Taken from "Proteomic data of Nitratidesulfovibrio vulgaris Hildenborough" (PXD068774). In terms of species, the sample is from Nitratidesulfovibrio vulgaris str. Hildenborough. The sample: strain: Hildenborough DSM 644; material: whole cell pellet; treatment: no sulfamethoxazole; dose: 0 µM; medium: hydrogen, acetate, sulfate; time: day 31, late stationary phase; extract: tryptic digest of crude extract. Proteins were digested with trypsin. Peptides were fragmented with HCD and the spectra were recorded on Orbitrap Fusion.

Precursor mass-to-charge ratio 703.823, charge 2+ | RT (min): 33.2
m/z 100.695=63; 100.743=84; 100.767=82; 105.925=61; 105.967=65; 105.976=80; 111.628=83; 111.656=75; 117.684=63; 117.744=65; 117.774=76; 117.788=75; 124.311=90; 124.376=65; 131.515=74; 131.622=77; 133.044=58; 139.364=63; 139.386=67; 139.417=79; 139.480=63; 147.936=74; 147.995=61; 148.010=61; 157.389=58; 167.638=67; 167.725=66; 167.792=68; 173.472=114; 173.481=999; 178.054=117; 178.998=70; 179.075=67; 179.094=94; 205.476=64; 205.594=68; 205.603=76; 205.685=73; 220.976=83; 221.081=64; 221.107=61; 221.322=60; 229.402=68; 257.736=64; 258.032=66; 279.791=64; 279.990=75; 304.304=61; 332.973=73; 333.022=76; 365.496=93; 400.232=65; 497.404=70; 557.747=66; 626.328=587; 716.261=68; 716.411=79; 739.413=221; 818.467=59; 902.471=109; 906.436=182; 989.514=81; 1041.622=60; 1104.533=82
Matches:
- AAC[Carbamidomethyl]DSYIPEPQR - 99%
Mods: carbamidomethylation on C3 | Theoretical neutral mass: 1405.6296 Da | Share of listed intensity explained: 19% | From protein: Elongation factor Tu (tuf, Q727D5) | Location: 197-208 | Species: Nitratidesulfovibrio vulgaris | Specificity: one end was not made by the enzyme | Stretches of unproven order: A1-C3, P8-E9, P10-R12
Peaks accounted for:
mz,ion
133.044,imm. C(cam)
400.232,y3
626.328,y5
739.413,y6
902.471,y7
989.514,y8
1104.533,y9